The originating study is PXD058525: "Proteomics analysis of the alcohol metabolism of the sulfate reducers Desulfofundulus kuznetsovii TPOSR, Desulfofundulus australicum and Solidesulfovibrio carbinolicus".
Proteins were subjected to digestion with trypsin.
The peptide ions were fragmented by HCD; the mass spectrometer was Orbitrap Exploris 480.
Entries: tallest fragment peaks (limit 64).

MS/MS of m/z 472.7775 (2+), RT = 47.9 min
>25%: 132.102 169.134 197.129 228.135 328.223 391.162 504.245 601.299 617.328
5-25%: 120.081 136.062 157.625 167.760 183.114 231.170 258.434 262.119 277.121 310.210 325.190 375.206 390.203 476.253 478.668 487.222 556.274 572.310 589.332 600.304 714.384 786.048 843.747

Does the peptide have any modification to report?
No, nothing to report.

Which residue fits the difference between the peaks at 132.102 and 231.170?
The step is 99.068; valine (V) has residue mass 99.068 and matches it.

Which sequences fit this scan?
INFEIPVL (prob. 99%)

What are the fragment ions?
  132.10 y1
  231.17 y2
  328.22 y3
  228.14 b2
  375.21 b3
  504.25 b4
  617.33 b5
  714.38 b6
  310.21 y3-18
  487.22 b4-17
  600.30 b5-17
  476.25 a4
  589.33 a5
  169.13 int(PV-28)
  197.13 int(PV)
  262.12 int(NF)
  277.12 int(FE)
  390.20 int(FEI)
  391.16 int(NFE)
  120.08 imm F

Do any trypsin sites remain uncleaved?
None present.

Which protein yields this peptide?
Heterodisulfide reductase subunit B (SAMN02745218_02308, A0A1M5BTH2, Desulfofundulus australicus), residues 254 to 261; the same sequence is also encoded elsewhere (other genes: 2).

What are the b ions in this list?
b2, b3, b4, b5 and b6.

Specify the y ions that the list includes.
y1, y2 and y3.